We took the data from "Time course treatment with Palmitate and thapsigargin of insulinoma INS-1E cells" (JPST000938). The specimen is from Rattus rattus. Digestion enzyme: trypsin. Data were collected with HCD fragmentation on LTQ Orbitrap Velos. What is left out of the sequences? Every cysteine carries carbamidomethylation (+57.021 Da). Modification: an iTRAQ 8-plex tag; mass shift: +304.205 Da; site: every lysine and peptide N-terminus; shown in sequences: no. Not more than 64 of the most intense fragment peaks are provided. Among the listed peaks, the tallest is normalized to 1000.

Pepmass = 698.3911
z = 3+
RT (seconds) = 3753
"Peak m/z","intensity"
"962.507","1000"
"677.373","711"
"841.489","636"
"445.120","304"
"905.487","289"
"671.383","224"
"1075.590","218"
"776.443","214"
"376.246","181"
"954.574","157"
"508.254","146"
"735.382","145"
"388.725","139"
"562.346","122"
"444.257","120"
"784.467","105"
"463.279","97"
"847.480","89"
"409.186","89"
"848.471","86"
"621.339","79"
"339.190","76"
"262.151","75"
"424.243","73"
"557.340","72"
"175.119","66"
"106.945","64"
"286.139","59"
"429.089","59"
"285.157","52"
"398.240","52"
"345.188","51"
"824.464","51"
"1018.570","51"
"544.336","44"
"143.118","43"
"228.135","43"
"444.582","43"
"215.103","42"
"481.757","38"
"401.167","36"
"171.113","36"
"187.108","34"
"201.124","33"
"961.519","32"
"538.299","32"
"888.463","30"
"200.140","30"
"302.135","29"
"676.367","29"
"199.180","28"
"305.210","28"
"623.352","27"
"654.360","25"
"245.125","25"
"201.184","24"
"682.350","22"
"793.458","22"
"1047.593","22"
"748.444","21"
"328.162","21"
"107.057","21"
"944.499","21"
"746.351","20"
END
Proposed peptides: {"ASVDVADLIGLNLVM[Oxidation]SR": "very strong"}
Modified residues: oxidation on M15 | Molecular formula: C83[13C]7H157N24[15N]O29S | Precursor error: +0.5 ppm | Explained intensity: 83% | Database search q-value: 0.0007 | Observed mass: 2092.151 Da | Stretches of unproven order: none
Assigned peaks: y1 +R at 175.119 | y2 +S at 262.151 | y3 +M[Oxidation] at 409.186 | y4 +V at 508.254 | y5 +L at 621.339 | y6 +N at 735.382 | y7 +L at 848.471 | y8 +G at 905.487 | y9 +I at 1018.570 | b1 +A at 376.246 | b2 +S at 463.279 | b3 +V at 562.346 | b4 +D at 677.373 | b5 +V at 776.443 | b6 +A at 847.480 | b7 +D at 962.507 | b8 +L at 1075.590 | y2-NH3 at 245.125 | y3-CH4SO at 345.188 | y4-CH4SO at 444.257 | y5-CH4SO at 557.340 | y6-CH4SO at 671.383 | y7-CH4SO at 784.467 | y8-CH4SO at 841.489 | y8-NH3 at 888.463 | y9-CH4SO at 954.574 | b3-H2O at 544.336 | b7-H2O at 944.499 | a5 at 748.444 | a8 at 1047.593 | VA-CO internal at 143.118 | VA internal at 171.113 | SV internal at 187.108 | LN-CO internal at 200.140 | VD internal at 215.103 | LN internal at 228.135 | GLN internal at 285.157 | DVA internal at 286.139 | SVD internal at 302.135 | IGLN internal at 398.240 | DVAD internal at 401.167 | whole tag at 305.210